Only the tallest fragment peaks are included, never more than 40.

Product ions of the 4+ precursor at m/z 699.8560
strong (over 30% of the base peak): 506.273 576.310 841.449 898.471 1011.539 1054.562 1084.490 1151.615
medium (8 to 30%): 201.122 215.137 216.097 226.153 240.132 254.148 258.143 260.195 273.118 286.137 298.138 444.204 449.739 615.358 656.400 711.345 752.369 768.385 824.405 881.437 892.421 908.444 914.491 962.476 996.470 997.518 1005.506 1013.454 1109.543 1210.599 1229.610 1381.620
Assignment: SGQTLNTHSISAGLDYPGVGPEHAFLK - 90%
Chemical formula: C124H190N34O40
Theoretical neutral mass: 2795.3879 Da
Share of listed intensity explained: 45%
Bond coverage: 7 of 26
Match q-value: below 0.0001
Precursor neutral mass: 2795.395 Da
Peak labels: 201.122 is internal SI, 215.137 is internal TL, 216.097 is internal NT, 254.148 is internal PGV, 260.195 is y2, 273.118 is b3, 286.137 is internal GLD, 449.739 is y8++, 576.310 is y11++, 615.358 is y5, 841.449 is y7, 898.471 is y8, 1054.562 is y10, 1151.615 is y11

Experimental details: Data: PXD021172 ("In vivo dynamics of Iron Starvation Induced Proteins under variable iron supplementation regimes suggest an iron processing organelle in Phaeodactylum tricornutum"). The biological material was derived from Phaeodactylum tricornutum. Sample conditions: material: cells. Peptides were produced with trypsin as the protease. The instrument in this experiment was Q Exactive Plus.